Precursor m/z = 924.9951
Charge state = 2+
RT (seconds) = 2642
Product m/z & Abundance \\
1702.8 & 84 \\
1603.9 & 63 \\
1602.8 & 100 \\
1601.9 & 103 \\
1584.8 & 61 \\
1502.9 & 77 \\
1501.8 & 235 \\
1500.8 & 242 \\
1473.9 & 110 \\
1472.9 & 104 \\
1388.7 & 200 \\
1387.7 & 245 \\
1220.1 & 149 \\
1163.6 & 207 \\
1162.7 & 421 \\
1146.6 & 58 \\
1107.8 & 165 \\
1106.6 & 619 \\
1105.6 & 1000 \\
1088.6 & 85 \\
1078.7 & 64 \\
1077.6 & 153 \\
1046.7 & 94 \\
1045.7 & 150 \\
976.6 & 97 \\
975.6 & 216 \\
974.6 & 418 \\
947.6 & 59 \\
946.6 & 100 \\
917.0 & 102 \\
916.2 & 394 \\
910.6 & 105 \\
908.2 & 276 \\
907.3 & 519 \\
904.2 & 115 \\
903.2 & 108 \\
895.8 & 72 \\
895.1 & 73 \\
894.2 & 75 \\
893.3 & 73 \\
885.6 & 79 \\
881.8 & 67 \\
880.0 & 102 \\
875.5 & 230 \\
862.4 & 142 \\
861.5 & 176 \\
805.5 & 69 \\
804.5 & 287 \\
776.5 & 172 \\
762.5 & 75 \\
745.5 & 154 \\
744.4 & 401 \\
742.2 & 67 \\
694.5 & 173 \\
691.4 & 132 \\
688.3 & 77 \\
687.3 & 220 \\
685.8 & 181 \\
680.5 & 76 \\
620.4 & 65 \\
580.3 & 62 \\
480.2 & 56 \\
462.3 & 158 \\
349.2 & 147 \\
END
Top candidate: RLFC(cam)NIGLMGPQITTK - near certain
Modified residues: carbamidomethylation on C4
Monoisotopic mass: 1847.9750 Da
Precursor mass error: +0.4 ppm
Cleavages seen: 10 of 15
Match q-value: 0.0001
Protein match: Uncharacterized protein (Tb11.01.2920, Q383G5)
Residues: 119-134
Organism: Trypanosoma brucei
Observed mass: 1847.976 Da
Interpreted peaks: 349.2 -> y_3+; 462.3 -> y_4+; 687.3 -> y_6+; 744.4 -> y_7+; 875.5 -> y_8+; 1045.7 -> y_10+; 691.4 -> b_5+; 804.5 -> b_6+; 861.5 -> b_7+; 974.6 -> b_8+; 1105.6 -> b_9+; 1162.7 -> b_10+; 1387.7 -> b_12+; 694.5 -> b_12++; 1500.8 -> b_13+; 1601.9 -> b_14+; 1702.8 -> b_15+; 1088.6 -> b_9-NH3+; 1584.8 -> b_14-NH3+; 776.5 -> a_6+; 1077.6 -> a_9+; 916.2 -> parent-H2O++; 688.3 -> y_6+ isotope; 745.5 -> y_7+ isotope; 805.5 -> b_6+ isotope; 975.6 -> b_8+ isotope; 1046.7 -> y_10+ isotope; 1106.6 -> b_9+ isotope; 1163.6 -> b_10+ isotope; 1388.7 -> b_12+ isotope; 1501.8 -> b_13+ isotope; 1602.8 -> b_14+ isotope

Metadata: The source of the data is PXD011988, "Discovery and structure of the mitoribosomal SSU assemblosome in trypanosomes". The sample is from Trypanosoma brucei brucei TREU927. Recorded for this sample: strain: TREU927; material: affinity-purified mitoribosomal small subunit assembly intermediate. Proteins were proteolysed with trypsin. Recorded on LTQ Orbitrap Elite. Fragment masses are of low resolution, good to about 0.5 m/z.